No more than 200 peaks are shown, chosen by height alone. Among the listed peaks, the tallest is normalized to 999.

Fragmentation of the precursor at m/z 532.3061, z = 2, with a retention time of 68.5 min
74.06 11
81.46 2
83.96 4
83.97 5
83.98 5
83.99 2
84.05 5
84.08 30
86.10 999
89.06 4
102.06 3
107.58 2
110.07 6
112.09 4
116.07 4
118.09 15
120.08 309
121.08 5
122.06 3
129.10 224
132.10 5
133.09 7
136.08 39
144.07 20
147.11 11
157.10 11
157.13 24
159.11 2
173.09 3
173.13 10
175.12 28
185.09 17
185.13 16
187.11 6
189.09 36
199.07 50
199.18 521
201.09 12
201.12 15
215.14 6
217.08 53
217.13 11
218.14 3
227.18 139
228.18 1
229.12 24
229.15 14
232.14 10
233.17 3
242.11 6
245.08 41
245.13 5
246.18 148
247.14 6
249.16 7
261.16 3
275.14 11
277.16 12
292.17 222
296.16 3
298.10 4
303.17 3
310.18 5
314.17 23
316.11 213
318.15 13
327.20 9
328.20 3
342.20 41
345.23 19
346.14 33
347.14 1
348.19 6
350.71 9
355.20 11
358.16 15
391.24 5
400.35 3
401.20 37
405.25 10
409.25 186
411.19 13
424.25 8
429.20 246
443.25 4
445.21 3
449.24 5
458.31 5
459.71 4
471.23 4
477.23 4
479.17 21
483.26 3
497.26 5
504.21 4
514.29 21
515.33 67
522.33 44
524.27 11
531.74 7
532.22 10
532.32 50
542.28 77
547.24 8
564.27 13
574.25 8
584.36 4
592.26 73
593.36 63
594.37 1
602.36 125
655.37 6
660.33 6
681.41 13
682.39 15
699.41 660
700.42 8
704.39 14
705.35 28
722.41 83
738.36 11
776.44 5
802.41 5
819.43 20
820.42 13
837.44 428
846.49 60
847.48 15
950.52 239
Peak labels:
ion	m/z
y1 +V	118.09
y2 +K	246.18
y3 +Y	409.25
y4 +I	522.33
y5 +A	593.36
y6 +E	722.41
y7 +D	837.44
y8 +L	950.52
b2 +IL	227.18
b3 +D	342.20
b5 +EA	542.28
b6 +I	655.37
y2-NH3	229.15
y3-H2O	391.24
y6-H2O	704.39
y7-H2O	819.43
b5-H2O	524.27
a2	199.18
a5	514.29
int. AI-CO	157.13
int. EA-CO	173.09
int. AI	185.13
int. EA	201.09
int. LD-CO	201.12
int. LD	229.12
int. DE	245.08
int. IY-CO	249.16
int. IY	277.16
int. YK	292.17
int. DEA-H2O	298.10
int. EAI	314.17
int. DEA	316.11
int. AIY	348.19
int. LDE	358.16
int. IYK	405.25
int. LDEA	429.20
int. EAIY	477.23
imm(E-H2O)	84.05
imm(K-NH3)	84.08
imm(L/I)	86.10
imm(E)	102.06
imm(Y)	136.08
b2+i	228.18
y5+i	594.37
Best hit: ILDEAIYKV
Confidence: very high
PTMs: none | Chemical formula: C50H82N10O15 | Matched intensity: 63% | Backbone bonds with an ion: 8 of 8 | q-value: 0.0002 | Species: Homo sapiens | Residues the ladder does not order: none
Probable co-eluting peptide: DTFPSGIIGR (2+, m/z 531.78): y1 175.12, b2 217.08, y2 232.14, y3 345.23, y4 458.31, y5 515.33, y6 602.36, y7 699.41, y8 846.49

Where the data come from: The origin of the sample is Homo sapiens. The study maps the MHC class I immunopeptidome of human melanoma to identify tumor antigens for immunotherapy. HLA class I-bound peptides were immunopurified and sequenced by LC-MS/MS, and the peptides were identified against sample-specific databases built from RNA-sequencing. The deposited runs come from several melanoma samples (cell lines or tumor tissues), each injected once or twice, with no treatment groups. Sample conditions: extract: MHC class I immunoprecipitated peptides. No protease step here; the peptides were measured undigested. Which instrument? orbitrap.